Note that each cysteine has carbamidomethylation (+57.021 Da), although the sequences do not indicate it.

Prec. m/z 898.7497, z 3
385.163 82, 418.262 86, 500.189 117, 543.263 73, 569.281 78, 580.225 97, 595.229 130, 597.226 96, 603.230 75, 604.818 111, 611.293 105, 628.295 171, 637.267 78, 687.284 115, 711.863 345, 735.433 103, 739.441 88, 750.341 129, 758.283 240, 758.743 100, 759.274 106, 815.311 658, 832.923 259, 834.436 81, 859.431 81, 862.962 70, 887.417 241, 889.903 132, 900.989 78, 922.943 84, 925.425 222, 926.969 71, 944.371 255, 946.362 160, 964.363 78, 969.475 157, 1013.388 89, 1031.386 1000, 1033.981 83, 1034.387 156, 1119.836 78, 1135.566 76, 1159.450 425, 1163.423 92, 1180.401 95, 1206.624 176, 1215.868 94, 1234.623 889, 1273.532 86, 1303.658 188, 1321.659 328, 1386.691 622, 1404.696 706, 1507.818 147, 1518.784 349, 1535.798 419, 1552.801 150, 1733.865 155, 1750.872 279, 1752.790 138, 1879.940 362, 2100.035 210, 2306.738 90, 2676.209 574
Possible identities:
#1 SPAEDKPEAPLVSTLQSEGYMCER - almost certain, 99%
PTMs: only the fixed ones; Formula: C113H180N30O42S2; Calculated monoisotopic mass: 2693.2313 Da; Precursor mass error: -1.5 ppm; Matched intensity: 61%; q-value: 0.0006; Observed mass: 2693.227 Da
Interpreted peaks: b5+ = 500.189 | y9++ = 580.225 | y4+ = 595.229 | b6+ = 628.295 | y11++ = 687.284 | b14++ = 711.863 | y5+ = 758.283 | y6+ = 815.311 | b9+ = 925.425 | y7+ = 944.371 | y8-H2O+ = 1013.388 | y8+ = 1031.386 | y18++ = 1033.981 | b11+ = 1135.566 | y9+ = 1159.450 | b12+ = 1234.623 | b13-H2O+ = 1303.658 | b13+ = 1321.659 | b14-H2O+ = 1404.696 | b15-NH3+ = 1518.784 | b15+ = 1535.798 | b17-NH3+ = 1733.865 | b17+ = 1750.872 | y15-NH3+ = 1752.790 | b18+ = 1879.940 | b20+ = 2100.035

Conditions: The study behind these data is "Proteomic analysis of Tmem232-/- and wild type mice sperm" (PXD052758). The analysed material came from Mus musculus. Conditions of this sample: material: sperm from caudal epididymis; time: 8 weeks old; multiplexed genotypes: Tmem232 knockout and wild type. Proteolysis: trypsin. Acquisition was done on timsTOF Pro. Fragment peaks have been charge-reduced to 1+ wherever their charge could be determined.